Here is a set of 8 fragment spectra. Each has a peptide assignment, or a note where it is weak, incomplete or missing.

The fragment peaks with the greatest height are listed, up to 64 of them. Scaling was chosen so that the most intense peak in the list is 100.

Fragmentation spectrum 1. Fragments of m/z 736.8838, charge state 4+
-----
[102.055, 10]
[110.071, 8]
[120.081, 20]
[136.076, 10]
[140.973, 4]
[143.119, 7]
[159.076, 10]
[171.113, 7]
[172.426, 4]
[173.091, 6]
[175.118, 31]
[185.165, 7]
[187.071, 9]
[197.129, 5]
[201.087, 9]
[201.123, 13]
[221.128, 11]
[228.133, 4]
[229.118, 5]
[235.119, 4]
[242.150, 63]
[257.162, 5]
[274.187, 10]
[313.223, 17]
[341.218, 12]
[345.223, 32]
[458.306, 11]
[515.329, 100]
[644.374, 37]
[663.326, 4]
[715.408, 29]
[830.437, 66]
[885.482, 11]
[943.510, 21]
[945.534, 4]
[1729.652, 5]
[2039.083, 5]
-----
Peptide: AGLVTFNLDDVHPHDVATVLDAEGIAVR (90%)
Protein's organism: Bacillus subtilis
Measured neutral mass: 2943.506 Da
Order not fixed by the main ion series: A1-L3, T5-V19
Peak annotations:
-----
[102.055, 10] [immonium E]
[110.071, 8] [immonium H]
[120.081, 20] [immonium F]
[136.076, 10] [unassigned]
[140.973, 4] [unassigned]
[143.119, 7] [int. GL-CO]
[159.076, 10] [int. DA-CO]
[171.113, 7] [int. GL]
[172.426, 4] [unassigned]
[173.091, 6] [int. AT]
[175.118, 31] [y1+]
[185.165, 7] [unassigned]
[187.071, 9] [int. DA]
[197.129, 5] [unassigned]
[201.087, 9] [int. AE]
[201.123, 13] [int. VT]
[221.128, 11] [unassigned]
[228.133, 4] [int. NL]
[229.118, 5] [int. LD]
[235.119, 4] [int. HP]
[242.150, 63] [b3+]
[257.162, 5] [y2-NH3+]
[274.187, 10] [y2+]
[313.223, 17] [a4+]
[341.218, 12] [b4+]
[345.223, 32] [y3+]
[458.306, 11] [y4+]
[515.329, 100] [y5+]
[644.374, 37] [y6+]
[663.326, 4] [unassigned]
[715.408, 29] [y7+]
[830.437, 66] [y8+]
[885.482, 11] [unassigned]
[943.510, 21] [y9+]
[945.534, 4] [unassigned]
[1729.652, 5] [unassigned]
[2039.083, 5] [unassigned]
-----

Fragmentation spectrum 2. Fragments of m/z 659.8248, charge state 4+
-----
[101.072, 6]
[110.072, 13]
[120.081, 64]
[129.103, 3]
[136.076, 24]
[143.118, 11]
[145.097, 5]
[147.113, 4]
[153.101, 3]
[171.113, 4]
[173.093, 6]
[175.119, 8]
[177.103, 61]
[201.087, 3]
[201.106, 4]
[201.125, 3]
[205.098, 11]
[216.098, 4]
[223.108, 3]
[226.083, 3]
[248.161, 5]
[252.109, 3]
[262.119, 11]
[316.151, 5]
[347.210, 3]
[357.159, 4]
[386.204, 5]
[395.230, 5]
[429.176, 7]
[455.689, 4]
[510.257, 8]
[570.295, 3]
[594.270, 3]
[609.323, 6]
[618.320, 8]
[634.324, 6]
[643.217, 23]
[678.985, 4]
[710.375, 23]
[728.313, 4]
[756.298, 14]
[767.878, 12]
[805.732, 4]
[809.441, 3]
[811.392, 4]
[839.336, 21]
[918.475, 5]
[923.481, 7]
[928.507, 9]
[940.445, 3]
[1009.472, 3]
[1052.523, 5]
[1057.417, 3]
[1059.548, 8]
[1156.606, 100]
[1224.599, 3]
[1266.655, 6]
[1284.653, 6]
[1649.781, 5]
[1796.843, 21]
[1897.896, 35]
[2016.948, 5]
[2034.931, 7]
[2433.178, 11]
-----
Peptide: GFGILNHTFDSYQPMQAGQVGGRR (99%)
Protein's organism: Bacillus subtilis
Measured neutral mass: 2635.270 Da
Order not fixed by the main ion series: G1-F2, I4-N6, S11-Y12, Q16-R23
Peak annotations:
-----
[101.072, 6] [immonium Q]
[110.072, 13] [immonium H]
[120.081, 64] [immonium F]
[129.103, 3] [unassigned]
[136.076, 24] [immonium Y]
[143.118, 11] [int. GI-CO]
[145.097, 5] [unassigned]
[147.113, 4] [unassigned]
[153.101, 3] [unassigned]
[171.113, 4] [int. GI]
[173.093, 6] [unassigned]
[175.119, 8] [y1+]
[177.103, 61] [a2+]
[201.087, 3] [unassigned]
[201.106, 4] [unassigned]
[201.125, 3] [unassigned]
[205.098, 11] [b2+]
[216.098, 4] [unassigned]
[223.108, 3] [unassigned]
[226.083, 3] [unassigned]
[248.161, 5] [unassigned]
[252.109, 3] [int. NH]
[262.119, 11] [b3+]
[316.151, 5] [unassigned]
[347.210, 3] [unassigned]
[357.159, 4] [int. QPM]
[386.204, 5] [y11+++]
[395.230, 5] [unassigned]
[429.176, 7] [unassigned]
[455.689, 4] [unassigned]
[510.257, 8] [unassigned]
[570.295, 3] [y11-NH3++]
[594.270, 3] [unassigned]
[609.323, 6] [unassigned]
[618.320, 8] [unassigned]
[634.324, 6] [y12-NH3++]
[643.217, 23] [unassigned]
[678.985, 4] [y18+++]
[710.375, 23] [unassigned]
[728.313, 4] [unassigned]
[756.298, 14] [unassigned]
[767.878, 12] [y14++]
[805.732, 4] [unassigned]
[809.441, 3] [unassigned]
[811.392, 4] [y22+++]
[839.336, 21] [unassigned]
[918.475, 5] [unassigned]
[923.481, 7] [unassigned]
[928.507, 9] [y9+]
[940.445, 3] [y17-H2O++]
[1009.472, 3] [y18-NH3++]
[1052.523, 5] [unassigned]
[1057.417, 3] [unassigned]
[1059.548, 8] [y10+]
[1156.606, 100] [y11+]
[1224.599, 3] [unassigned]
[1266.655, 6] [unassigned]
[1284.653, 6] [y12+]
[1649.781, 5] [y15+]
[1796.843, 21] [y16+]
[1897.896, 35] [y17+]
[2016.948, 5] [y18-H2O+]
[2034.931, 7] [y18+]
[2433.178, 11] [unassigned]
-----

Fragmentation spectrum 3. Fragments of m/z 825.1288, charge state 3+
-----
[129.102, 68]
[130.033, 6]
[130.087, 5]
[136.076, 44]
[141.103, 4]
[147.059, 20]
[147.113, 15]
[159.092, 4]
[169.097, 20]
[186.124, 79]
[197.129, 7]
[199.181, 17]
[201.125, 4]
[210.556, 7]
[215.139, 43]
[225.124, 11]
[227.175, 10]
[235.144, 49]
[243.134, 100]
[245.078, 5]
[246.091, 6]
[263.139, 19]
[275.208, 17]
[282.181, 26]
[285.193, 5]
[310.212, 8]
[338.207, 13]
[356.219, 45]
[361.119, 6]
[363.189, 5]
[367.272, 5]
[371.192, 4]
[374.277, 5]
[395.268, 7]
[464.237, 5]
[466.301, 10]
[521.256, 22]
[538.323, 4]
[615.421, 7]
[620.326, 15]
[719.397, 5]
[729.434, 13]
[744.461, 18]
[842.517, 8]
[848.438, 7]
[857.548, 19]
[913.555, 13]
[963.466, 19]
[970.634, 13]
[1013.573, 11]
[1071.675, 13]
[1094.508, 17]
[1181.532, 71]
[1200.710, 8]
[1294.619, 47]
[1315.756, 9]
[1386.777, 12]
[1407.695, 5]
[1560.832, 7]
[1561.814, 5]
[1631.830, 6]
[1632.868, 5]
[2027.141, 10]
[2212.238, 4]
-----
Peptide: YVGKPAIIAC[+71.0371]ADETLIEQLVKK (90%)
Protein's organism: Bacillus subtilis
Measured neutral mass: 2472.365 Da
Peak annotations:
-----
[129.102, 68] [y1-H2O+]
[130.033, 6] [unassigned]
[130.087, 5] [y1-NH3+]
[136.076, 44] [immonium Y]
[141.103, 4] [unassigned]
[147.059, 20] [unassigned]
[147.113, 15] [y1+]
[159.092, 4] [unassigned]
[169.097, 20] [unassigned]
[186.124, 79] [unassigned]
[197.129, 7] [unassigned]
[199.181, 17] [unassigned]
[201.125, 4] [unassigned]
[210.556, 7] [unassigned]
[215.139, 43] [unassigned]
[225.124, 11] [unassigned]
[227.175, 10] [unassigned]
[235.144, 49] [a2+]
[243.134, 100] [unassigned]
[245.078, 5] [unassigned]
[246.091, 6] [unassigned]
[263.139, 19] [b2+]
[275.208, 17] [y2+]
[282.181, 26] [int. PAI]
[285.193, 5] [int. VGK]
[310.212, 8] [unassigned]
[338.207, 13] [unassigned]
[356.219, 45] [b7-H2O++]
[361.119, 6] [int. C[+71.0371]AD]
[363.189, 5] [unassigned]
[367.272, 5] [unassigned]
[371.192, 4] [int. IEQ]
[374.277, 5] [y3+]
[395.268, 7] [int. PAII]
[464.237, 5] [unassigned]
[466.301, 10] [int. PAIIA]
[521.256, 22] [unassigned]
[538.323, 4] [unassigned]
[615.421, 7] [y5+]
[620.326, 15] [unassigned]
[719.397, 5] [unassigned]
[729.434, 13] [b7+]
[744.461, 18] [y6+]
[842.517, 8] [b8+]
[848.438, 7] [unassigned]
[857.548, 19] [y7+]
[913.555, 13] [b9+]
[963.466, 19] [unassigned]
[970.634, 13] [y8+]
[1013.573, 11] [y18++]
[1071.675, 13] [y9+]
[1094.508, 17] [unassigned]
[1181.532, 71] [unassigned]
[1200.710, 8] [y10+]
[1294.619, 47] [unassigned]
[1315.756, 9] [y11+]
[1386.777, 12] [y12+]
[1407.695, 5] [unassigned]
[1560.832, 7] [y13+]
[1561.814, 5] [unassigned]
[1631.830, 6] [unassigned]
[1632.868, 5] [unassigned]
[2027.141, 10] [unassigned]
[2212.238, 4] [unassigned]
-----

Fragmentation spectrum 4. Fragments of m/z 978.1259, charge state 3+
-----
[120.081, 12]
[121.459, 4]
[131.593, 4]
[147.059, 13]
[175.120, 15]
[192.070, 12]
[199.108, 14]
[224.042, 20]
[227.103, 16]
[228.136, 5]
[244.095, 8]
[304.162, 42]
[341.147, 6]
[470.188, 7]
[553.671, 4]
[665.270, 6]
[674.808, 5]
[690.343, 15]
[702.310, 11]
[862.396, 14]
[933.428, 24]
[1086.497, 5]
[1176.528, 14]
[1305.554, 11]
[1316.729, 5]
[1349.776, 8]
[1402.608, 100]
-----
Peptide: LNQEGFQAEC[+71.0371]LIIPENEAGDVTADER (90%)
Protein's organism: Bacillus subtilis
Measured neutral mass: 2931.356 Da
Peak annotations:
-----
[120.081, 12] [immonium F]
[121.459, 4] [unassigned]
[131.593, 4] [unassigned]
[147.059, 13] [unassigned]
[175.120, 15] [y1+]
[192.070, 12] [unassigned]
[199.108, 14] [int. PE-CO]
[224.042, 20] [unassigned]
[227.103, 16] [int. PE]
[228.136, 5] [b2+]
[244.095, 8] [int. EN]
[304.162, 42] [y2+]
[341.147, 6] [int. PEN]
[470.188, 7] [int. PENE]
[553.671, 4] [unassigned]
[665.270, 6] [unassigned]
[674.808, 5] [unassigned]
[690.343, 15] [y6+]
[702.310, 11] [unassigned]
[862.396, 14] [y8+]
[933.428, 24] [y9+]
[1086.497, 5] [unassigned]
[1176.528, 14] [y11+]
[1305.554, 11] [y12+]
[1316.729, 5] [unassigned]
[1349.776, 8] [unassigned]
[1402.608, 100] [y13+]
-----

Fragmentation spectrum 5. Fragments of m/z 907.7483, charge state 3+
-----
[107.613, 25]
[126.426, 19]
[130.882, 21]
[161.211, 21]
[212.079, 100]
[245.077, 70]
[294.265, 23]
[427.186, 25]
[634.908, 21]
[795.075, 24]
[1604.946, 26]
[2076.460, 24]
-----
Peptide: EDLSFLTSEM(+15.99)SSSTSGEEKLEEAAK (60%)
Measured neutral mass: 2720.223 Da
Peak annotations:
-----
[107.613, 25] [unassigned]
[126.426, 19] [unassigned]
[130.882, 21] [unassigned]
[161.211, 21] [unassigned]
[212.079, 100] [unassigned]
[245.077, 70] [b2+]
[294.265, 23] [unassigned]
[427.186, 25] [b4-H2O+]
[634.908, 21] [unassigned]
[795.075, 24] [unassigned]
[1604.946, 26] [unassigned]
[2076.460, 24] [unassigned]
-----

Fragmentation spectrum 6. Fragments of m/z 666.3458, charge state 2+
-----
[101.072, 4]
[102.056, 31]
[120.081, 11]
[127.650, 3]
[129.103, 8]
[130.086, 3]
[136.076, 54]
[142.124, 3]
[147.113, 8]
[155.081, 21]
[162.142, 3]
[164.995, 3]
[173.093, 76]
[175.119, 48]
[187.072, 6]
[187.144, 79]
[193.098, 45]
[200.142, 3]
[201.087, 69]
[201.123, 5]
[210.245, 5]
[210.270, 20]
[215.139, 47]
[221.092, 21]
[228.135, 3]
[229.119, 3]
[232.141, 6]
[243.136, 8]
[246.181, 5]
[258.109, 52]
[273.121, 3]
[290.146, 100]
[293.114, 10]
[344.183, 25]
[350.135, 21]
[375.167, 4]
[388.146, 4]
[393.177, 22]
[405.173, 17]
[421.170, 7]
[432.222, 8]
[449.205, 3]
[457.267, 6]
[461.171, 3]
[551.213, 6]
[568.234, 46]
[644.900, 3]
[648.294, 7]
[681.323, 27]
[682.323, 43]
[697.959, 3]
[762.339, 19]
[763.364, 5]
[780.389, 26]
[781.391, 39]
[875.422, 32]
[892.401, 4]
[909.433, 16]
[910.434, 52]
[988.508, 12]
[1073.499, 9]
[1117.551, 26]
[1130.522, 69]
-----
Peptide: TIEILNTDAEGR (99%)
Protein's organism: Bacillus subtilis
Measured neutral mass: 1330.677 Da
Order not fixed by the main ion series: T1-I2, T7-D8, A9-E10
Peak annotations:
-----
[101.072, 4] [unassigned]
[102.056, 31] [immonium E]
[120.081, 11] [unassigned]
[127.650, 3] [unassigned]
[129.103, 8] [unassigned]
[130.086, 3] [unassigned]
[136.076, 54] [unassigned]
[142.124, 3] [unassigned]
[147.113, 8] [unassigned]
[155.081, 21] [unassigned]
[162.142, 3] [unassigned]
[164.995, 3] [unassigned]
[173.093, 76] [unassigned]
[175.119, 48] [y1+]
[187.072, 6] [unassigned]
[187.144, 79] [a2+]
[193.098, 45] [unassigned]
[200.142, 3] [unassigned]
[201.087, 69] [unassigned]
[201.123, 5] [unassigned]
[210.245, 5] [unassigned]
[210.270, 20] [unassigned]
[215.139, 47] [b2+]
[221.092, 21] [unassigned]
[228.135, 3] [unassigned]
[229.119, 3] [unassigned]
[232.141, 6] [y2+]
[243.136, 8] [unassigned]
[246.181, 5] [unassigned]
[258.109, 52] [int. AEG]
[273.121, 3] [unassigned]
[290.146, 100] [unassigned]
[293.114, 10] [unassigned]
[344.183, 25] [b3+]
[350.135, 21] [unassigned]
[375.167, 4] [unassigned]
[388.146, 4] [unassigned]
[393.177, 22] [unassigned]
[405.173, 17] [unassigned]
[421.170, 7] [unassigned]
[432.222, 8] [y4+]
[449.205, 3] [unassigned]
[457.267, 6] [b4+]
[461.171, 3] [unassigned]
[551.213, 6] [unassigned]
[568.234, 46] [unassigned]
[644.900, 3] [unassigned]
[648.294, 7] [y6+]
[681.323, 27] [unassigned]
[682.323, 43] [unassigned]
[697.959, 3] [unassigned]
[762.339, 19] [y7+]
[763.364, 5] [unassigned]
[780.389, 26] [unassigned]
[781.391, 39] [unassigned]
[875.422, 32] [y8+]
[892.401, 4] [unassigned]
[909.433, 16] [unassigned]
[910.434, 52] [unassigned]
[988.508, 12] [y9+]
[1073.499, 9] [unassigned]
[1117.551, 26] [y10+]
[1130.522, 69] [unassigned]
-----

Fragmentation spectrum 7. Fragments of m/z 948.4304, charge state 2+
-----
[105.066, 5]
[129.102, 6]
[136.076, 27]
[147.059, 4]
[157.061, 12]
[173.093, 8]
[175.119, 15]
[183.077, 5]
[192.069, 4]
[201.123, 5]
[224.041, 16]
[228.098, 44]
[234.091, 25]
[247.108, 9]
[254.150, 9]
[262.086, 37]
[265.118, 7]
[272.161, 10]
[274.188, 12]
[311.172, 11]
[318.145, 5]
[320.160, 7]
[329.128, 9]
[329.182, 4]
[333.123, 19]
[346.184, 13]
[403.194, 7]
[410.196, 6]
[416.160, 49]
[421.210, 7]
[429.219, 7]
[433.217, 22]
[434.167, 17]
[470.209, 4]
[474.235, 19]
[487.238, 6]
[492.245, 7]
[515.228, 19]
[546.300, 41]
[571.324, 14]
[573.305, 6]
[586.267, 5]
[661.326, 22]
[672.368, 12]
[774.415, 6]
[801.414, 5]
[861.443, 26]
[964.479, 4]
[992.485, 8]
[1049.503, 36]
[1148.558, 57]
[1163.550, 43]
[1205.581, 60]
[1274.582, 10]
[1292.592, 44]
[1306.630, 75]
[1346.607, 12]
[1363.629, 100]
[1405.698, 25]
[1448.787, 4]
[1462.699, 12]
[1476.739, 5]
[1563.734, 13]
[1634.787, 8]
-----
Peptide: SC[+71.0371]ATVAENGMSIDLSGNR (90%)
Protein's organism: Bacillus subtilis
Measured neutral mass: 1894.846 Da
Peak annotations:
-----
[105.066, 5] [unassigned]
[129.102, 6] [unassigned]
[136.076, 27] [unassigned]
[147.059, 4] [unassigned]
[157.061, 12] [unassigned]
[173.093, 8] [int. AT]
[175.119, 15] [y1+]
[183.077, 5] [unassigned]
[192.069, 4] [unassigned]
[201.123, 5] [int. TV]
[224.041, 16] [unassigned]
[228.098, 44] [unassigned]
[234.091, 25] [a2+]
[247.108, 9] [unassigned]
[254.150, 9] [int. ATV-H2O]
[262.086, 37] [b2+]
[265.118, 7] [unassigned]
[272.161, 10] [int. ATV]
[274.188, 12] [unassigned]
[311.172, 11] [unassigned]
[318.145, 5] [unassigned]
[320.160, 7] [unassigned]
[329.128, 9] [unassigned]
[329.182, 4] [unassigned]
[333.123, 19] [b3+]
[346.184, 13] [y3+]
[403.194, 7] [unassigned]
[410.196, 6] [unassigned]
[416.160, 49] [b4-H2O+]
[421.210, 7] [unassigned]
[429.219, 7] [unassigned]
[433.217, 22] [y4+]
[434.167, 17] [b4+]
[470.209, 4] [unassigned]
[474.235, 19] [unassigned]
[487.238, 6] [unassigned]
[492.245, 7] [unassigned]
[515.228, 19] [b5-H2O+]
[546.300, 41] [y5+]
[571.324, 14] [unassigned]
[573.305, 6] [unassigned]
[586.267, 5] [b6-H2O+]
[661.326, 22] [y6+]
[672.368, 12] [unassigned]
[774.415, 6] [y7+]
[801.414, 5] [unassigned]
[861.443, 26] [y8+]
[964.479, 4] [unassigned]
[992.485, 8] [y9+]
[1049.503, 36] [y10+]
[1148.558, 57] [unassigned]
[1163.550, 43] [y11+]
[1205.581, 60] [unassigned]
[1274.582, 10] [y12-H2O+]
[1292.592, 44] [y12+]
[1306.630, 75] [unassigned]
[1346.607, 12] [y13-NH3+]
[1363.629, 100] [y13+]
[1405.698, 25] [unassigned]
[1448.787, 4] [unassigned]
[1462.699, 12] [y14+]
[1476.739, 5] [unassigned]
[1563.734, 13] [y15+]
[1634.787, 8] [y16+]
-----

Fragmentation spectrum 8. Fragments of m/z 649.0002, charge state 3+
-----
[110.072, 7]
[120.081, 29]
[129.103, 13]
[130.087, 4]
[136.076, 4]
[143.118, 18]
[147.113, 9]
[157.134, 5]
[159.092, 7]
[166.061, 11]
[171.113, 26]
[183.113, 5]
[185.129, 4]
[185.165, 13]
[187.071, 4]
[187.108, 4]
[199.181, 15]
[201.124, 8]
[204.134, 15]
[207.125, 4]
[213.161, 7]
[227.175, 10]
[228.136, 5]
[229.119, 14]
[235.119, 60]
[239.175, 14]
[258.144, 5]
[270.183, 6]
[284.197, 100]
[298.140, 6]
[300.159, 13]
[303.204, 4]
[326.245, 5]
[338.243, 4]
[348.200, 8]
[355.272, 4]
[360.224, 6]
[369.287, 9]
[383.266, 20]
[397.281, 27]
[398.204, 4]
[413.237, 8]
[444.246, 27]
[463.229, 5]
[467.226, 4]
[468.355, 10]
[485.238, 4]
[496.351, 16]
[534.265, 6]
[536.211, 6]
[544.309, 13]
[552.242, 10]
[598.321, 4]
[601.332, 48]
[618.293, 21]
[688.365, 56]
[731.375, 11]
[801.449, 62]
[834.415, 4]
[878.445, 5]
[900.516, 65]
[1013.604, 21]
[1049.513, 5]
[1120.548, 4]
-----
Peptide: LDALINNAAGNFIC[+71.0371]PAEK (90%)
Protein's organism: Bacillus subtilis
Measured neutral mass: 1943.979 Da
Peak annotations:
-----
[110.072, 7] [unassigned]
[120.081, 29] [immonium F]
[129.103, 13] [y1-H2O+]
[130.087, 4] [y1-NH3+]
[136.076, 4] [unassigned]
[143.118, 18] [unassigned]
[147.113, 9] [y1+]
[157.134, 5] [unassigned]
[159.092, 7] [unassigned]
[166.061, 11] [unassigned]
[171.113, 26] [unassigned]
[183.113, 5] [unassigned]
[185.129, 4] [unassigned]
[185.165, 13] [unassigned]
[187.071, 4] [unassigned]
[187.108, 4] [unassigned]
[199.181, 15] [unassigned]
[201.124, 8] [a2+]
[204.134, 15] [unassigned]
[207.125, 4] [unassigned]
[213.161, 7] [unassigned]
[227.175, 10] [unassigned]
[228.136, 5] [unassigned]
[229.119, 14] [b2+]
[235.119, 60] [unassigned]
[239.175, 14] [unassigned]
[258.144, 5] [y2-H2O+]
[270.183, 6] [unassigned]
[284.197, 100] [unassigned]
[298.140, 6] [unassigned]
[300.159, 13] [b3+]
[303.204, 4] [unassigned]
[326.245, 5] [unassigned]
[338.243, 4] [unassigned]
[348.200, 8] [unassigned]
[355.272, 4] [unassigned]
[360.224, 6] [unassigned]
[369.287, 9] [unassigned]
[383.266, 20] [unassigned]
[397.281, 27] [unassigned]
[398.204, 4] [unassigned]
[413.237, 8] [b4+]
[444.246, 27] [y4+]
[463.229, 5] [unassigned]
[467.226, 4] [unassigned]
[468.355, 10] [unassigned]
[485.238, 4] [unassigned]
[496.351, 16] [unassigned]
[534.265, 6] [unassigned]
[536.211, 6] [unassigned]
[544.309, 13] [unassigned]
[552.242, 10] [unassigned]
[598.321, 4] [unassigned]
[601.332, 48] [unassigned]
[618.293, 21] [y5+]
[688.365, 56] [unassigned]
[731.375, 11] [y6+]
[801.449, 62] [unassigned]
[834.415, 4] [unassigned]
[878.445, 5] [y7+]
[900.516, 65] [unassigned]
[1013.604, 21] [unassigned]
[1049.513, 5] [y9+]
[1120.548, 4] [y10+]
-----

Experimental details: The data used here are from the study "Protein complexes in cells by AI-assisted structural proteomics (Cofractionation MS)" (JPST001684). Sample: Bacillus subtilis subsp. subtilis str. 168. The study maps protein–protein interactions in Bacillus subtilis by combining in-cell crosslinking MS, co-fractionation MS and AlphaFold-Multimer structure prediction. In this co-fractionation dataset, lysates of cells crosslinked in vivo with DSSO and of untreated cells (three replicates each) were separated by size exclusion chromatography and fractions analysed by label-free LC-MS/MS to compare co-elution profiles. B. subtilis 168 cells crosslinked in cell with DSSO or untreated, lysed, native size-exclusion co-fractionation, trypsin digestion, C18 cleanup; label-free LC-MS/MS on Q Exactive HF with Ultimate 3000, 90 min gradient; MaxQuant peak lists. Proteins were proteolysed with trypsin.